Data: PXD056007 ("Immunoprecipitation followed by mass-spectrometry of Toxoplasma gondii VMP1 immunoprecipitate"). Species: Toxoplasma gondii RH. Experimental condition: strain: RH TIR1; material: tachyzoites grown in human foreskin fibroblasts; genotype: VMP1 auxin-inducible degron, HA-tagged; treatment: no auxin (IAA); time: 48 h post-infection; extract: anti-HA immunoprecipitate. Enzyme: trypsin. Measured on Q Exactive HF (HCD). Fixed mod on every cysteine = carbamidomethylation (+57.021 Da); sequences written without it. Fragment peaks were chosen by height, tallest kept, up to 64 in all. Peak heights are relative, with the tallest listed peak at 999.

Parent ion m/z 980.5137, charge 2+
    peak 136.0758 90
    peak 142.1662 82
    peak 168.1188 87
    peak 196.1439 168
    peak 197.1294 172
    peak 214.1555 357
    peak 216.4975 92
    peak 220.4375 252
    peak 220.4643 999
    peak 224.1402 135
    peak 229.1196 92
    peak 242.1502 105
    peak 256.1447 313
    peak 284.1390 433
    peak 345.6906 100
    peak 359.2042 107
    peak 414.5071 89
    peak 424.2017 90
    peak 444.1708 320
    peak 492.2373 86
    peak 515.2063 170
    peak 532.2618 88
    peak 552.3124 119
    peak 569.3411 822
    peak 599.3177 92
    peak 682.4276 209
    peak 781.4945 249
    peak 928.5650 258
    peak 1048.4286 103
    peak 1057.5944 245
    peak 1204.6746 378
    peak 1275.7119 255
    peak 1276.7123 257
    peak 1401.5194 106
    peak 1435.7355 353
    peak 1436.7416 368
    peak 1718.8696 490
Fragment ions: 359.2042 -> y3+; 569.3411 -> y5+; 682.4276 -> y6+; 781.4945 -> y7+; 928.5650 -> y8+; 1204.6746 -> y10+; 1275.7119 -> y11+; 1435.7355 -> y12+; 1718.8696 -> y14+; 242.1502 -> b2+; 552.3124 -> y5-NH3+; 224.1402 -> b2-H2O+; 214.1555 -> a2+; 256.1447 -> int. PW-CO; 284.1390 -> int. PW; 444.1708 -> int. PWC; 515.2063 -> int. PWCA; 1276.7123 -> y11+ isotope; 1436.7416 -> y12+ isotope
First choice: QIPWCAFEFVIPLSPR (99%)
Elemental formula: C94H138N22O22S | Theoretical neutral mass: 1959.0077 Da | Intensity explained: 65% | Order not shown by the fragments: Q1-I2, P3-W4, F7-E8, P12-L13, S14-R16